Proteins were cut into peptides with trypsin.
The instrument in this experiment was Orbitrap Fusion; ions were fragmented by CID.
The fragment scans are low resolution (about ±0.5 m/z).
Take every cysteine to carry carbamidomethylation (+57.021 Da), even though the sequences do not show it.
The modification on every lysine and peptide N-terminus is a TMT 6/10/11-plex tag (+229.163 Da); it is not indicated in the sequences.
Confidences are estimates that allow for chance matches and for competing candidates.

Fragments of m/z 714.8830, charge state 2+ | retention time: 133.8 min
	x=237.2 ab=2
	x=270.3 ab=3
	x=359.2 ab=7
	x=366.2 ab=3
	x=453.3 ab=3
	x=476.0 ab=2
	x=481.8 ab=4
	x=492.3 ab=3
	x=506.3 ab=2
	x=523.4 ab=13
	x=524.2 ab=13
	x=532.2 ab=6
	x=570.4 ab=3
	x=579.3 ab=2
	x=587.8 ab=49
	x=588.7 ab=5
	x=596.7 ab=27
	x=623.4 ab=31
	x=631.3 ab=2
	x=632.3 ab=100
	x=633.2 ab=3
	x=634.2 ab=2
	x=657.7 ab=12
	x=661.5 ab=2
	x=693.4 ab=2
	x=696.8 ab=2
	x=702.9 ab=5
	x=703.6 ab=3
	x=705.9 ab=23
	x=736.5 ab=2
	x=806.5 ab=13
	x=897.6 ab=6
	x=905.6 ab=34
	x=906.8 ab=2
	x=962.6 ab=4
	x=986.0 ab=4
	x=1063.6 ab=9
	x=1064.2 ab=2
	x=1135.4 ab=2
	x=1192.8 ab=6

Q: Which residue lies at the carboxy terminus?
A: F (phenylalanine).

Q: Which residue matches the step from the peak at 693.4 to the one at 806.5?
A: The step is 113.1; leucine or isoleucine (L/I) has residue mass 113.1 and matches it.

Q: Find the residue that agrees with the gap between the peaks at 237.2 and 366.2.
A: The spacing of 129.0 matches glutamate (E), whose residue mass is 129.0.

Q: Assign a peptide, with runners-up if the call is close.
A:
1. YVSNLVGTEAF [99%]

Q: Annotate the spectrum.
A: b6 at 905.6, y6 at 623.4, p-H2O^2 at 705.9, b5 at 806.5, y5 at 524.2, b8 at 1063.6, b9 at 1192.8, b7 at 962.6, y3 at 366.2, b2 at 492.3, y5-H2O at 506.3, b4 at 693.4, y2 at 237.2, b3 at 579.3